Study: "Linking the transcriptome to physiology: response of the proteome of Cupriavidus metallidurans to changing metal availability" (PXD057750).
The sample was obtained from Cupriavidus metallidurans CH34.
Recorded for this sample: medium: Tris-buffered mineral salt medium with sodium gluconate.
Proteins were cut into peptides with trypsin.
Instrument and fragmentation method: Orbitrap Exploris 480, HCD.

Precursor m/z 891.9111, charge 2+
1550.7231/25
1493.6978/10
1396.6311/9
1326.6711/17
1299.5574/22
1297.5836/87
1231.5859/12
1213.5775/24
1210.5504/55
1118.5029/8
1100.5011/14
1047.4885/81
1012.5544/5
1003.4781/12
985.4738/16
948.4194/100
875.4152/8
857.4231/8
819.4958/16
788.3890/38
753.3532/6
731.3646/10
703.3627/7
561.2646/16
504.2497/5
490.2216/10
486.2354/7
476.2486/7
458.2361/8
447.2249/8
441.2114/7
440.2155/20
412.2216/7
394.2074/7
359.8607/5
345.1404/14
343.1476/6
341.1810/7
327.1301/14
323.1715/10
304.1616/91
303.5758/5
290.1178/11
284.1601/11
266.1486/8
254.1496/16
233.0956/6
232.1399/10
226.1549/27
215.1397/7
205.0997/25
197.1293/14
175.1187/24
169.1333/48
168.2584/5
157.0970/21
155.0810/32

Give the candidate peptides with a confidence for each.
TMGPVSYVC(cam)GGIAADER (near certain)

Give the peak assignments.
175.1187 → y1
304.1616 → y2
490.2216 → y4
561.2646 → y5
731.3646 → y7
788.3890 → y8
948.4194 → y9
1047.4885 → y10
1210.5504 → y11
1297.5836 → y12
1493.6978 → y14
1550.7231 → y15
233.0956 → b2
290.1178 → b3
486.2354 → b5
205.0997 → a2
155.0810 → internal GP
169.1333 → internal PV-CO
197.1293 → internal PV
254.1496 → internal GPV
266.1486 → internal PVS-H2O
284.1601 → internal PVS
341.1810 → internal GPVS
447.2249 → internal PVSY

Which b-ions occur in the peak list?
b2, b3 and b5.

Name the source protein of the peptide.
Uncharacterized protein (Rmet_1971, Q1LLX6), residues 59 to 75.